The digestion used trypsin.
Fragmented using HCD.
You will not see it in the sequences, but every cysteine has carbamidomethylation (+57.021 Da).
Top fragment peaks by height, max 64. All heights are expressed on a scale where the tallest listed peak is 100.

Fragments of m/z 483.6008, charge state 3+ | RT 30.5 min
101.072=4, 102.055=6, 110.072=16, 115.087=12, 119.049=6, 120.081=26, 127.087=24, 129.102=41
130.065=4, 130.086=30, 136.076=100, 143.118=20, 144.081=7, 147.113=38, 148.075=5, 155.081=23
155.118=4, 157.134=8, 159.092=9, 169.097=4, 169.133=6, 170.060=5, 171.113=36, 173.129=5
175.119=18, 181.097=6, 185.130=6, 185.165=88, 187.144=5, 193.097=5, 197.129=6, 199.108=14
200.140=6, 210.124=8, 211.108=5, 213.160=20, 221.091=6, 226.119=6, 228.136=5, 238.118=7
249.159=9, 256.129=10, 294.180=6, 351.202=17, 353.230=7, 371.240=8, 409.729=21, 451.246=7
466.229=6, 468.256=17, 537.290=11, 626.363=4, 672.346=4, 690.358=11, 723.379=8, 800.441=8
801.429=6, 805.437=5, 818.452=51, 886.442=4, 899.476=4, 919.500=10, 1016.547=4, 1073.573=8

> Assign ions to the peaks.
147.11 (y1 +K); 294.18 (y2 +F); 351.20 (y3 +G); 466.23 (y4 +D); 818.45 (y7 +PVR); 409.73 (y7(2+)); 919.50 (y8 +T); 1016.55 (y9 +P); 1073.57 (y10 +G); 537.29 (y10(2+)); 213.16 (b2 +VL); 129.10 (y1-H2O); 130.09 (y1-NH3); 800.44 (y7-H2O); 801.43 (y7-NH3); 451.25 (y8-H2O(2+)); 185.17 (a2); 127.09 (int(GP-CO)); 155.08 (int(GP)); 169.13 (int(PV-CO)); 171.11 (int(PT-CO)); 181.10 (int(PT-H2O)); 193.10 (int(YG-CO)); 197.13 (int(PV)); 199.11 (int(PT)); 221.09 (int(YG)); 238.12 (int(GPT-H2O)); 256.13 (int(GPT)); 353.23 (int(PVR)); 468.26 (int(PVRD)); 672.35 (int(PVRDGF)); 120.08 (immonium F); 136.08 (immonium Y)

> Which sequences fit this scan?
VLYGPTPVRDGFK
Reliability: 0.99
Competing matches: none